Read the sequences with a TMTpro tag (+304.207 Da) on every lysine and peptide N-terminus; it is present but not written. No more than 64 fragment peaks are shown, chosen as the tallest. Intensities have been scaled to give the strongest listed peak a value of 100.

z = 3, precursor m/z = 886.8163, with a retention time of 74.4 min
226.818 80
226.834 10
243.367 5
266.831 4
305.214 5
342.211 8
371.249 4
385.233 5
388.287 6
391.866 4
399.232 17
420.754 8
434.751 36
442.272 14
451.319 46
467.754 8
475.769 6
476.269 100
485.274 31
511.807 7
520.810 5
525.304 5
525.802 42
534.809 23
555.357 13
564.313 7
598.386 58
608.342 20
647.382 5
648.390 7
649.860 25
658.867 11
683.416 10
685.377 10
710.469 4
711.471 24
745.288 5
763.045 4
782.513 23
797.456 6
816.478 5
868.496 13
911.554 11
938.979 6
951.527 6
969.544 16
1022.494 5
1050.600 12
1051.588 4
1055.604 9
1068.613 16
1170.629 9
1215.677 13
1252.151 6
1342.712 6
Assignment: HIQNATVFTATDGSEALFK (confidence 99%)
Modified residues: only the fixed ones; Formula: C107[13C]14H190N26[15N]4O36; Calculated mass: 2657.4310 Da; Error: -1.5 ppm; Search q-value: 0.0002; Protein match: Cyclic AMP receptor protein,catabolite gene activator (Bd3056, Q6MIU2); Protein positions: 30-48; Neutral mass: 2657.427 Da
Assigned peaks: 305.214 is cleaved tag, 342.211 is b3 2+, 399.232 is b4 2+, 434.751 is b5 2+, 442.272 is b1, 451.319 is y1, 476.269 is b6-H2O 2+, 485.274 is b6 2+, 525.802 is b7-H2O 2+, 534.809 is b7 2+, 555.357 is b2, 598.386 is y2, 608.342 is b8 2+, 649.860 is b9-H2O 2+, 658.867 is b9 2+, 683.416 is b3, 685.377 is b10-H2O 2+, 711.471 is y3, 782.513 is y4, 797.456 is b4, 868.496 is b5, 911.554 is y5, 938.979 is b15 2+, 951.527 is b6-H2O, 969.544 is b6, 1050.600 is b7-H2O, 1051.588 is b7-NH3, 1055.604 is y7, 1068.613 is b7, 1170.629 is y8, 1215.677 is b8, 1342.712 is y10

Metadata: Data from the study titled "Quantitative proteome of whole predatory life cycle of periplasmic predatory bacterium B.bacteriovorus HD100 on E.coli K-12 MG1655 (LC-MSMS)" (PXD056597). The sample was sourced from Bdellovibrio bacteriovorus HD100. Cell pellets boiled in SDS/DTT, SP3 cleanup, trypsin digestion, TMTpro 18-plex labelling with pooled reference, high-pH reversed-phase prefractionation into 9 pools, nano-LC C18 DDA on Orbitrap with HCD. Recorded for this sample: strain: HD100 and K-12 MG1655; material: cell pellet; genotype: wild type; medium: Ca/HEPES buffer. Proteolysis: trypsin. Instrument used: Orbitrap Fusion Lumos.